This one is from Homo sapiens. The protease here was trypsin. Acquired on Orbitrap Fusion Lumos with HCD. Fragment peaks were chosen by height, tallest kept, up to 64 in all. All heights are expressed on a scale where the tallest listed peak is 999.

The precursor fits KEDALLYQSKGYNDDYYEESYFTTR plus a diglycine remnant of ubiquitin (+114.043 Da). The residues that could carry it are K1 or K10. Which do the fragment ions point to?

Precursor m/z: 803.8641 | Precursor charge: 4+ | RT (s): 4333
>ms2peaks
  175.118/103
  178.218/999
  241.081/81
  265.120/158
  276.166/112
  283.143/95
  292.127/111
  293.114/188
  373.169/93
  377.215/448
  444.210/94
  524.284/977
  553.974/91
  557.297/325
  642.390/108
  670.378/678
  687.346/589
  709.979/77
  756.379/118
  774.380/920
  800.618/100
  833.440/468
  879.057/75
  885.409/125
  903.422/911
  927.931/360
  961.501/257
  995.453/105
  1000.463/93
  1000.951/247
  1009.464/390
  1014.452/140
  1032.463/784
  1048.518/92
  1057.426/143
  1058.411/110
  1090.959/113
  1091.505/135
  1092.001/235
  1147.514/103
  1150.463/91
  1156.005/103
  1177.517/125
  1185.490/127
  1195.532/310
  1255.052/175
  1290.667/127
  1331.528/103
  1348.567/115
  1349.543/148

The site of modification is K10; the peptide is KEDALLYQSK(gg)GYNDDYYEESYFTTR. Looking at b5 at 557.297, b6 at 670.378 and b7 at 833.440, the match is with K10, not with K1.

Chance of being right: 99%
Annotation: 175.118 is y1; 265.120 is int. YE-CO; 276.166 is y2; 292.127 is int. YQ; 293.114 is int. YE; 373.169 is b3; 377.215 is y3; 444.210 is b4; 524.284 is y4; 557.297 is b5; 670.378 is b6; 687.346 is y5; 774.380 is y6; 833.440 is b7; 885.409 is y7-H2O; 903.422 is y7; 927.931 is b15 2+; 961.501 is b8; 1000.463 is b16-H2O 2+; 1000.951 is b16-NH3 2+; 1009.464 is b16 2+; 1014.452 is y8-H2O; 1032.463 is y8; 1048.518 is b9; 1177.517 is y9-H2O; 1195.532 is y9; 1255.052 is b20-NH3 2+; 1290.667 is b10